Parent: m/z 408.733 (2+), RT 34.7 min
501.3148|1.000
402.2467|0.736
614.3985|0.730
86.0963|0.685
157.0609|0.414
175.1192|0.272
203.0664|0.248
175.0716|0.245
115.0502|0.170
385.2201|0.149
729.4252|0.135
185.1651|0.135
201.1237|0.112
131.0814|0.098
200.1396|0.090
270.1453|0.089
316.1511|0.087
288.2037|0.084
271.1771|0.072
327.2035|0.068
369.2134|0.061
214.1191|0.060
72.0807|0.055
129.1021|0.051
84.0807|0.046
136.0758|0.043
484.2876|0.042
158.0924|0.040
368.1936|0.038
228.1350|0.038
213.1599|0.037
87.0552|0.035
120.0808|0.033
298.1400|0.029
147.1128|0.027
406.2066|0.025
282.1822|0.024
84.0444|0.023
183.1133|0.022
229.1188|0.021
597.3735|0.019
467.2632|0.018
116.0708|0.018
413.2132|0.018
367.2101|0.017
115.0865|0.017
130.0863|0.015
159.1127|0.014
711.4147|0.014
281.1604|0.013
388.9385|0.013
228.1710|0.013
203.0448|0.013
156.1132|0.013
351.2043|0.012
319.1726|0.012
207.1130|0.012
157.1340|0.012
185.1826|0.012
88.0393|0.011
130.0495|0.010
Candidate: SDLVNIR - almost certain, 99%
Mods: none
Formula: C34H61N11O12
Calculated mass: 815.4501 Da
Share of listed intensity explained: 79%
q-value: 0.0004
Measured neutral mass: 815.451 Da
Fragment assignments:
501.3148|1.000 "y4"
402.2467|0.736 "y3"
614.3985|0.730 "y5"
86.0963|0.685 "Imm-L/I"
157.0609|0.414 "none"
175.1192|0.272 "y1"
203.0664|0.248 "b2"
175.0716|0.245 "a2"
115.0502|0.170 "none"
385.2201|0.149 "y3-17"
729.4252|0.135 "y6"
185.1651|0.135 "int LV-28"
201.1237|0.112 "int DL-28"
131.0814|0.098 "none"
200.1396|0.090 "int NI-28"
270.1453|0.089 "none"
316.1511|0.087 "b3"
288.2037|0.084 "y2"
271.1771|0.072 "y2-17"
327.2035|0.068 "int LVN"
369.2134|0.061 "none"
214.1191|0.060 "int VN"
72.0807|0.055 "Imm-V"
129.1021|0.051 "none"
84.0807|0.046 "none"
136.0758|0.043 "none"
484.2876|0.042 "y4-17"
158.0924|0.040 "y1-17"
368.1936|0.038 "none"
228.1350|0.038 "int NI"
213.1599|0.037 "int LV"
87.0552|0.035 "Imm-N"
120.0808|0.033 "none"
298.1400|0.029 "b3-18"
147.1128|0.027 "none"
406.2066|0.025 "none"
282.1822|0.024 "none"
84.0444|0.023 "none"
183.1133|0.022 "none"
229.1188|0.021 "int DL"
597.3735|0.019 "y5-17"
467.2632|0.018 "none"
116.0708|0.018 "none"
413.2132|0.018 "none"
367.2101|0.017 "none"
115.0865|0.017 "none"
130.0863|0.015 "none"
159.1127|0.014 "none"
711.4147|0.014 "y6-18"
281.1604|0.013 "none"
388.9385|0.013 "none"
228.1710|0.013 "none"
203.0448|0.013 "none"
156.1132|0.013 "none"
351.2043|0.012 "none"
319.1726|0.012 "none"
207.1130|0.012 "none"
157.1340|0.012 "none"
185.1826|0.012 "none"
88.0393|0.011 "Imm-D"
130.0495|0.010 "none"

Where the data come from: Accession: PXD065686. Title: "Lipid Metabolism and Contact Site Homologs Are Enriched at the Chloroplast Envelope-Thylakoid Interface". The sample material stems from Lathyrus oleraceus. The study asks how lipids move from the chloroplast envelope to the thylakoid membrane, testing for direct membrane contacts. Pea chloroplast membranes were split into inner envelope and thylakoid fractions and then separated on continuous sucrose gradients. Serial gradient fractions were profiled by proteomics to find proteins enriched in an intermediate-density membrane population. Sample conditions: material: chloroplast membrane fraction; extract: sucrose gradient membrane fraction, in-gel tryptic digest. The digestion used trypsin. The spectra were recorded on Orbitrap Eclipse.